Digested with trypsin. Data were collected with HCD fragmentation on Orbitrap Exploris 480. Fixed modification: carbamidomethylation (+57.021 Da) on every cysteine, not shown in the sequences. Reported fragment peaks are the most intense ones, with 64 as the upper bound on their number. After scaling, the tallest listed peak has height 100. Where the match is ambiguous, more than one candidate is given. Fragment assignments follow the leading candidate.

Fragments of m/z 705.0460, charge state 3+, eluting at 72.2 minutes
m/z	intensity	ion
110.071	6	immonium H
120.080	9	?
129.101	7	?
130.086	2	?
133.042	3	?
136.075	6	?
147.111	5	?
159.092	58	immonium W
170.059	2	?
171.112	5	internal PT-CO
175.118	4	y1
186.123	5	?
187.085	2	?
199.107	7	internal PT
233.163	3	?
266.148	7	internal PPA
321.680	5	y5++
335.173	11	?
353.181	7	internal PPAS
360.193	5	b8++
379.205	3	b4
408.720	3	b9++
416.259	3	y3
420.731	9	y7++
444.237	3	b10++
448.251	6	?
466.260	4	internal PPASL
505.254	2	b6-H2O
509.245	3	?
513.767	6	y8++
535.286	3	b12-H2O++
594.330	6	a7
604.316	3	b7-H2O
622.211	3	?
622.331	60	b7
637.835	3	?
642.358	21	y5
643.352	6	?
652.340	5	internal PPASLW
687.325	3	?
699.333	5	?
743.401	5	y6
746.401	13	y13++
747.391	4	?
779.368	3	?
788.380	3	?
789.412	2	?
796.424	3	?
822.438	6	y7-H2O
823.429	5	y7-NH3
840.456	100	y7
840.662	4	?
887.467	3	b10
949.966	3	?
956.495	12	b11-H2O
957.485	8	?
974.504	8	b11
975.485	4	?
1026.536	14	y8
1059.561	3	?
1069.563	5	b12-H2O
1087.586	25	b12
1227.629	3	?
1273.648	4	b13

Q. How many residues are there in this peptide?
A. 20 residues in total.

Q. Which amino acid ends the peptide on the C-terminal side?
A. Arginine (R).

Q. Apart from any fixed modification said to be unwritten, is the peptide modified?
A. No modification to report.

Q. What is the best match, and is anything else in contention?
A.
  HGAISGVPPASLWPTPEQLR	99%

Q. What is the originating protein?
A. Large ribosomal subunit protein mL64 (Gadd45gip1, Q9CR59), residues 64 to 83.

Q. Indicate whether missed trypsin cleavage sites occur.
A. Missed cleavages: none.

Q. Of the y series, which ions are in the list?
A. y1, y3, y5, y6, y7, y8 and y13.